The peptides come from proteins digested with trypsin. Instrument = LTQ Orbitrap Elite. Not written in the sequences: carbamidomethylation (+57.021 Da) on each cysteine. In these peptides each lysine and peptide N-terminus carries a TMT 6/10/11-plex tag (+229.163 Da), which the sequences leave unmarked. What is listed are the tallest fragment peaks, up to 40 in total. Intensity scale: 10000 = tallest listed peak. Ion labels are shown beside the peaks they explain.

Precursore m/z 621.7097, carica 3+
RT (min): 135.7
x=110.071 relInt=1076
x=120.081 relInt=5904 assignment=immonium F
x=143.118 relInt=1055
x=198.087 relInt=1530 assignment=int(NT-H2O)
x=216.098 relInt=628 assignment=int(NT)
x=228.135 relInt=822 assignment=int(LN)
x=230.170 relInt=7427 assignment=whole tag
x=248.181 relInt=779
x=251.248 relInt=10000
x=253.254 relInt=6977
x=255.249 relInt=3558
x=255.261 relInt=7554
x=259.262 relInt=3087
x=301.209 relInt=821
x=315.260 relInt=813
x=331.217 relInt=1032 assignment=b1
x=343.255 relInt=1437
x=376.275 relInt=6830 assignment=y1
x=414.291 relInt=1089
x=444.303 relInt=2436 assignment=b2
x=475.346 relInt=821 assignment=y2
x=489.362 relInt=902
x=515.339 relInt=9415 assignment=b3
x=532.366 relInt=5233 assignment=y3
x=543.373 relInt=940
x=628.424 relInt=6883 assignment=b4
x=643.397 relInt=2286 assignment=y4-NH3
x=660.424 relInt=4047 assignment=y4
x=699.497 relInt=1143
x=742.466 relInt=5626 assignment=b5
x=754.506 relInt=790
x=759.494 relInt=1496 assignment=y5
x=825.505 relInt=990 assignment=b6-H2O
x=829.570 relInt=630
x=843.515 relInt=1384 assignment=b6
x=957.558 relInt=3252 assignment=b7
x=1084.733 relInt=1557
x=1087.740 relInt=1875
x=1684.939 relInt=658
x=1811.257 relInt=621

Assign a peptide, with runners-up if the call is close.
TIALNTNFVQGVK
Reliability: secure

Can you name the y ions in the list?
y1, y2, y3, y4 and y5.